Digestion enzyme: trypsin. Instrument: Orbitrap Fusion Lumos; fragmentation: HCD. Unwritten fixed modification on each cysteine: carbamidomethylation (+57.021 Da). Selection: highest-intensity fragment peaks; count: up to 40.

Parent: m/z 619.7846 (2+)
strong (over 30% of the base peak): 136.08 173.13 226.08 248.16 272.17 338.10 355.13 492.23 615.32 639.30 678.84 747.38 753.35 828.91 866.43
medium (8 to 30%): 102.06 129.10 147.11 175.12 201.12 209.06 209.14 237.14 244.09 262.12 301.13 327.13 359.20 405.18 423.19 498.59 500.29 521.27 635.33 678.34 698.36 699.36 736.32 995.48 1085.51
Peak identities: y1 at 147.11; y2 at 248.16; y4 at 492.23; y5 at 639.30; y6 at 753.35; y7 at 866.43; y8 at 995.48; b2 at 244.09; y1-18 at 129.10; y3-18 at 359.20; y6-17 at 736.32; b2-18 at 226.08; b3-18 at 355.13; a1 at 102.06
Leading candidate: ENELNFDETK
Estimated confidence: near certain
Mods: none
Theoretical neutral mass: 1237.5463 Da
Mass error: +6.8 ppm
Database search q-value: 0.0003
Precursor neutral mass: 1237.555 Da
Residues the ladder does not order: E1-N2, D7-E8